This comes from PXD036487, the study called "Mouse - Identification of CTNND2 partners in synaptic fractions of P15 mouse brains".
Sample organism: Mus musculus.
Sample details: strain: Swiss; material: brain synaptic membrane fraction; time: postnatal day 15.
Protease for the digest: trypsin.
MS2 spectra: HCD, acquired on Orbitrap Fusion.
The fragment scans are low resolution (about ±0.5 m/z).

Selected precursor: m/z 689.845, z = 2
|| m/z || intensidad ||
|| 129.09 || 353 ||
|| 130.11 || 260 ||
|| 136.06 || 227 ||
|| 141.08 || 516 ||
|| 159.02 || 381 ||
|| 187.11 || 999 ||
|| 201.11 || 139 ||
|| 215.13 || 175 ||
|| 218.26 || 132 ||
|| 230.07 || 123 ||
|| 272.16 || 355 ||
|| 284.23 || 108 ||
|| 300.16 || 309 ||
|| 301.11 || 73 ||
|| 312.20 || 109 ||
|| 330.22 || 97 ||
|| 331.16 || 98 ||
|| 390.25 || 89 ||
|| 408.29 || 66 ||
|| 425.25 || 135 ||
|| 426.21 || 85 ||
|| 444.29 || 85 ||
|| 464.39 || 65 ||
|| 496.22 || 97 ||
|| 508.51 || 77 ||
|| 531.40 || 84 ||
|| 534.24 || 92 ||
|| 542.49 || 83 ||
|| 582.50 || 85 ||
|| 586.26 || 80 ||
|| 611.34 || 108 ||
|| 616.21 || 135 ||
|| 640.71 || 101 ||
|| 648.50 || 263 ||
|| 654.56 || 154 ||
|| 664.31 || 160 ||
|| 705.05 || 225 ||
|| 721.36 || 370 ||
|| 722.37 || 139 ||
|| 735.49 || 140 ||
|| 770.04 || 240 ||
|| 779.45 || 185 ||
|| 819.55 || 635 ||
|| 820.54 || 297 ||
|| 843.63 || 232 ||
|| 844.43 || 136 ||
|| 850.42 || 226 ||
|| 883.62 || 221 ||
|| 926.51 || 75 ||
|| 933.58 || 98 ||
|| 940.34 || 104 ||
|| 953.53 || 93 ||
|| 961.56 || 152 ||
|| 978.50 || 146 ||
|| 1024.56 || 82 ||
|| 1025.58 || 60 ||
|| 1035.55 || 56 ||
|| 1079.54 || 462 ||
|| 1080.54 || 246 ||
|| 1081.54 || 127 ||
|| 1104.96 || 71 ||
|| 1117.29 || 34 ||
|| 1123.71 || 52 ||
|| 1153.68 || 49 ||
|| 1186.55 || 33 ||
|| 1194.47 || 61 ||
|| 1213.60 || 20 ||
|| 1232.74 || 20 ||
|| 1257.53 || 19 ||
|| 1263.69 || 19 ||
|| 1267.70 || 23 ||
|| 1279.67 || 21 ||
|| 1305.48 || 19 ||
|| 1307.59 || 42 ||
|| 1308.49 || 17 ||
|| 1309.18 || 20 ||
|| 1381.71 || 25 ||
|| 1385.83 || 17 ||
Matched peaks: 1079.54 y10, 159.02 immonium W, 721.36 y7, 272.16 a2, 129.09 y1-18, 300.16 b2, 1080.54 y10 isotope, 850.42 y8, 664.31 y6, 978.50 y9, 722.37 y7 isotope, 425.25 y3, 496.22 y4, 531.40 y10-18(2+), 926.51 a9, 408.29 y3-17, 1232.74 b11
Call: LWTQEGPAAFMK
Probability: 0.99
PTMs: none; Elemental formula: C64H95N15O17S; Matched intensity: 31%; Cleavages seen: 8 of 11; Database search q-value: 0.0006; Organism: Mus musculus; Observed mass: 1377.675 Da